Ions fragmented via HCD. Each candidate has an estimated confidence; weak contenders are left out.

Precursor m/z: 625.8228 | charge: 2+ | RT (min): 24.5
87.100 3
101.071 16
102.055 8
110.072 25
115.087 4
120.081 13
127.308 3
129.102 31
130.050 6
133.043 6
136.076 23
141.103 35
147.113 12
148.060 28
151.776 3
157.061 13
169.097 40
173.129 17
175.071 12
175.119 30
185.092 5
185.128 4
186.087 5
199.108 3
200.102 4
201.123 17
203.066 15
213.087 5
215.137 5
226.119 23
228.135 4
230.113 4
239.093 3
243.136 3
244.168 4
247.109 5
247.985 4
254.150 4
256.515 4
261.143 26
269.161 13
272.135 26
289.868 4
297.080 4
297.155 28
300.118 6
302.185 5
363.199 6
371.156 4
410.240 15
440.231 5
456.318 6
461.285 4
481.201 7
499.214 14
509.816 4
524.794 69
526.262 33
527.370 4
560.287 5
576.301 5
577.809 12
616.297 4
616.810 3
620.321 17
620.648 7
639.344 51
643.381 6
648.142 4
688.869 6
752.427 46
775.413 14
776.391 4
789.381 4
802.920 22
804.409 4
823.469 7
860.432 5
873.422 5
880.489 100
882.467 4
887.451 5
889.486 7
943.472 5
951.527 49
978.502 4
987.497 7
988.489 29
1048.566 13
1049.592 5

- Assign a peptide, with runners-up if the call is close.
  1) SDPAGAIIYTSR (near certain, 99%)

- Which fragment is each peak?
  136.076 -> Imm-Y; 141.103 -> internal-PA-CO; 169.097 -> internal-PA; 175.071 -> a2; 175.119 -> y1; 185.092 -> internal-DP-CO; 185.128 -> internal-AI; 200.102 -> internal-AGA; 203.066 -> b2; 213.087 -> internal-DP; 226.119 -> internal-PAG; 297.155 -> internal-PAGA; 300.118 -> b3; 363.199 -> y3; 371.156 -> b4; 410.240 -> internal-PAGAI; 481.201 -> b6-H2O; 499.214 -> b6; 524.794 -> y10^2; 526.262 -> y4; 616.810 -> p-H2O^2; 639.344 -> y5; 752.427 -> y6; 823.469 -> y7; 880.489 -> y8; 951.527 -> y9; 1048.566 -> y10